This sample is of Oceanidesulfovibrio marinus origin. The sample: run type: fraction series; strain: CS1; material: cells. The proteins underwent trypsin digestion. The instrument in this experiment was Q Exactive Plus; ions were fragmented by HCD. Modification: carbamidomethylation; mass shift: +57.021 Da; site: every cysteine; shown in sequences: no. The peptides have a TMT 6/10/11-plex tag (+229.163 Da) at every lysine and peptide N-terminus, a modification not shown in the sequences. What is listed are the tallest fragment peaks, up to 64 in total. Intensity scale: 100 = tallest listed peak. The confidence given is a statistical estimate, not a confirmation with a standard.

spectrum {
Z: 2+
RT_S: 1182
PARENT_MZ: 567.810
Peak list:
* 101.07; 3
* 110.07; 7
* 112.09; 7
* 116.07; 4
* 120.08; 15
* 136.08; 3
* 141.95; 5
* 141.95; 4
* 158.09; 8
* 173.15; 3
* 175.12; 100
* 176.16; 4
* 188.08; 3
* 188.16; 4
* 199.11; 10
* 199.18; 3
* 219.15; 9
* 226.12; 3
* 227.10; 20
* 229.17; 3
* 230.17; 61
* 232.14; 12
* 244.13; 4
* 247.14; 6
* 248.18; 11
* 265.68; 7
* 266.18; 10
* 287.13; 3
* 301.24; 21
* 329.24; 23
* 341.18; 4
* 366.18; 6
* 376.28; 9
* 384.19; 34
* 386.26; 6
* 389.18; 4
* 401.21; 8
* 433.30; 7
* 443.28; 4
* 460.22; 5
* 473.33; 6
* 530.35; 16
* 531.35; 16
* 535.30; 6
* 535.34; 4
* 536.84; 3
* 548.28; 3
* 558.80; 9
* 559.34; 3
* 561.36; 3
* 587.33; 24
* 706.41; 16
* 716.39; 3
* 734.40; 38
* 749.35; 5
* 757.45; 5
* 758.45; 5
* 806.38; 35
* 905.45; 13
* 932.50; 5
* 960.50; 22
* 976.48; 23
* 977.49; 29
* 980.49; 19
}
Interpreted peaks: 175.12 -> y1 +R | 401.21 -> y3 +PE | 548.28 -> y4 +F | 749.35 -> y7 +GGS | 806.38 -> y8 +G | 329.24 -> b1 +V | 386.26 -> b2 +G | 443.28 -> b3 +G | 587.33 -> b5 +GS | 734.40 -> b6 +F | 960.50 -> b8 +PE | 158.09 -> y1-NH3 | 287.13 -> y2-NH3 | 384.19 -> y3-NH3 | 366.18 -> y7-H2O 2+ | 716.39 -> b6-H2O | 301.24 -> a1 | 559.34 -> a5 | 706.41 -> a6 | 932.50 -> a8 | 558.80 -> parent-H2O 2+ | 199.11 -> int(PE-CO) | 227.10 -> int(PE) | 389.18 -> int(GSFP) | 112.09 -> Imm-R-NH3 | 120.08 -> Imm-F | 230.17 -> cleaved tag
Call: VGGGSFPER [secure, 99%]
PTMs: only the fixed ones; Formula: C47[13C]4H80N13[15N]O15; Theoretical neutral mass: 1133.6032 Da; Cleavages seen: 6 of 8; Species: Oceanidesulfovibrio marinus; Observed mass: 1133.605 Da